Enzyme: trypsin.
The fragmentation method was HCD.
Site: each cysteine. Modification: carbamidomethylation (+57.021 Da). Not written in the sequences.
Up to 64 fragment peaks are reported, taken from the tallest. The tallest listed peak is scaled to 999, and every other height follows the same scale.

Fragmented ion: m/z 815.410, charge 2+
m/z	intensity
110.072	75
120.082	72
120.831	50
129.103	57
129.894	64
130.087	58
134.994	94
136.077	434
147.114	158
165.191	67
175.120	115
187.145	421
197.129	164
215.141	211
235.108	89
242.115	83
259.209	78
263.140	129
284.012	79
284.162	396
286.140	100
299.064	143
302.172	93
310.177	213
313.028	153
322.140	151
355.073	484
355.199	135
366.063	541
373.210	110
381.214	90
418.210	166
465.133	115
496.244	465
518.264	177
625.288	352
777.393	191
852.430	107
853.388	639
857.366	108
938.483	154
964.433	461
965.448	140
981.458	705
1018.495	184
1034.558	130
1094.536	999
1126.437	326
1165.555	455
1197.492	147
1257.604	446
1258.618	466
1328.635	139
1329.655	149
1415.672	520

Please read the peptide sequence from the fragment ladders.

The precursor is at m/z 815.410, its charge is 2+, and its neutral mass is 1628.805 Da.

Reading the y ions from the C-terminus, with water plus a proton (19.018) as the start:
y1 147.114: +128.096 = K
y2 310.177: +163.063 = Y
y3 381.214: +71.037 = A
y4 496.244: +115.030 = tentatively D
y5 625.288: +129.044 = E
y7 853.388: +228.100 = a gap, perhaps D + L/I, or E + V, or M + P, or N + N
y8 981.458: +128.070 = Q
y9 1094.536: +113.078 = L/I
y10 1257.604: +163.068 = Y
y11 1328.635: +71.031 = A
y12 1415.672: +87.037 = S
Beyond the last y ion, up to the whole peptide (MH+): 214.14 = a gap, perhaps L/I + T

b ions, from the N-terminus, starting at a proton (1.007):
b2 215.141: +214.134 = a gap, perhaps L/I + T
b3 302.172: +87.031 = S
b4 373.210: +71.038 = A

Putting the steps together: <214.134>SAYLQ<228.100>E<115.030>AYK. This is not a full sequence. L = Leu or Ile.

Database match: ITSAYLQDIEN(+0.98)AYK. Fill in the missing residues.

214.134 = IT (calculated 214.132)
228.100 = DI (calculated 228.111)
115.030 = N(+0.98) (calculated 115.027)
The whole peptide comes to 1628.793 Da, against 1628.805 measured.

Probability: 99%
Peak assignments:
1094.54: y9
981.46: y8
853.39: y7
1415.67: y12
1258.62: y10+i
496.24: y4
964.43: y8-17
1257.60: y10
136.08: imm Y
187.15: a2
284.16: b3-18
625.29: y5
310.18: y2
215.14: b2
518.26: b5-18
197.13: b2-18
147.11: y1
322.14: int(SAY)
1328.64: y11
355.20: b4-18
373.21: b4
302.17: b3
381.21: y3
235.11: int(AY)
130.09: y1-17
129.10: y1-18